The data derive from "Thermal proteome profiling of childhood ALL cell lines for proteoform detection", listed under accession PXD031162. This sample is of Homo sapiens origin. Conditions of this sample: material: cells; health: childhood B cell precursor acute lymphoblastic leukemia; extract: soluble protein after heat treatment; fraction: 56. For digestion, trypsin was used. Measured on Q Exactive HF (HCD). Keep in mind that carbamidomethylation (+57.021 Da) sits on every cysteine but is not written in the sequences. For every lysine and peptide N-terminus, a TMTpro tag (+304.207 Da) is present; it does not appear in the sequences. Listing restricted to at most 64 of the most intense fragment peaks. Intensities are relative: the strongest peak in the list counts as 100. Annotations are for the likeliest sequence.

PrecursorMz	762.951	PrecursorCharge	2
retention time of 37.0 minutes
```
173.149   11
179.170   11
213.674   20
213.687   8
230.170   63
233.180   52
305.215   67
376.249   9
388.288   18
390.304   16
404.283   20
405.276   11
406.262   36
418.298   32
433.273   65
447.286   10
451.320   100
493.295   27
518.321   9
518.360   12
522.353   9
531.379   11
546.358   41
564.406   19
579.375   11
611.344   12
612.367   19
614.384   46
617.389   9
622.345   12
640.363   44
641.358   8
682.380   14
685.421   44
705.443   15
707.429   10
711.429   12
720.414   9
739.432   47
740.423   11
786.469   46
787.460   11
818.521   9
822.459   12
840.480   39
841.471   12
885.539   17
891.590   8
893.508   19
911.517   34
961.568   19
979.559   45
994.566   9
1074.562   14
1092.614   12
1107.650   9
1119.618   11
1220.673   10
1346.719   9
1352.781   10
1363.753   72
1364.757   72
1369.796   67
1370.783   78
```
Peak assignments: y1 +K (451.320); y2 +Y (614.384); y3 +A (685.421); y4 +T (786.469); y5 +V (885.539); b1 +T (406.262); b2 +S (493.295); b3 +F (640.363); b4 +V (739.432); b5 +T (840.480); b6 +A (911.517); b6-H2O (893.508); a3 (612.367); whole tag (305.215)
Candidate: TSFVTAYK [99%]
Calculated monoisotopic mass: 1523.8845 Da | Bonds covered: 7 of 7 | From protein: Dedicator of cytokinesis protein 2 (DOCK2, Q92608) | Taxon: Homo sapiens | Measured neutral mass: 1523.887 Da | Order taken from the database: none